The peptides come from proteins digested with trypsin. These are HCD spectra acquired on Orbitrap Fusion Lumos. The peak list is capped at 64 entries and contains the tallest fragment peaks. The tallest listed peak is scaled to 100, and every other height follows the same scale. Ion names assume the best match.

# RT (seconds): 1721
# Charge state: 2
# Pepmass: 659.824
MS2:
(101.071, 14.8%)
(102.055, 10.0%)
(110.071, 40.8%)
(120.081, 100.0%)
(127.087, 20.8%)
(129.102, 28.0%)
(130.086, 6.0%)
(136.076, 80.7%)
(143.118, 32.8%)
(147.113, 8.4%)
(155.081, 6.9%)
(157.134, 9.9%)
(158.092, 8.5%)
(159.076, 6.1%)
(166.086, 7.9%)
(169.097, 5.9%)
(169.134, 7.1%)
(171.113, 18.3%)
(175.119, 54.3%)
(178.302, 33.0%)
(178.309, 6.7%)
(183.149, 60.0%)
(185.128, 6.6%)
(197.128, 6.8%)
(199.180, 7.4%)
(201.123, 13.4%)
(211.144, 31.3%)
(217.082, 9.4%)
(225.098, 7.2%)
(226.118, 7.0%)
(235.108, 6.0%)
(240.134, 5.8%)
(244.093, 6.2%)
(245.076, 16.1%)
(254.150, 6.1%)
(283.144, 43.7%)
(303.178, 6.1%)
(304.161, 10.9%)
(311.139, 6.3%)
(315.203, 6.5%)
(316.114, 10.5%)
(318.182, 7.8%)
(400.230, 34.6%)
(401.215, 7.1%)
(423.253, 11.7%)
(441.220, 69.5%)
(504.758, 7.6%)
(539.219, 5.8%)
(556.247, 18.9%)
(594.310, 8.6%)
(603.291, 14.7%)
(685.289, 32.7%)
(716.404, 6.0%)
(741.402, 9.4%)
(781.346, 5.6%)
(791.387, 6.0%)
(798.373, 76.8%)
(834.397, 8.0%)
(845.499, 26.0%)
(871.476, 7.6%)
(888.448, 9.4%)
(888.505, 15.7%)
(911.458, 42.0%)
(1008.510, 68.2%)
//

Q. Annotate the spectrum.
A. 175.12: y1+, 304.16: y2+, 441.22: y3+, 556.25: y4+, 685.29: y5+, 798.37: y6+, 911.46: y7+, 1008.51: y8+, 504.76: y8++, 311.14: b2+, 158.09: y1-NH3+, 539.22: y4-NH3+, 781.35: y6-NH3+, 283.14: a2+, 183.15: internal PL-CO, 211.14: internal PL, 217.08: internal ED-CO, 245.08: internal ED, 102.06: imm E, 110.07: imm H, 120.08: imm F, 136.08: imm Y

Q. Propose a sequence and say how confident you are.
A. FYPLLEDHER
Confidence: confident, 99%

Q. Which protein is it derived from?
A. 3-beta hydroxysteroid dehydrogenase/isomerase domain-containing protein (O3P69_000563, A0AAW0UWJ0), residues 355 to 364.

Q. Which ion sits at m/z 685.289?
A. The m/z 685.289 peak is y5+, meaning the last 5 residues (EDHER), charge 1+.

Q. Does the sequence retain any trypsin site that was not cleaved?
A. Missed cleavages: none.

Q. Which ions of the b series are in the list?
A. b2.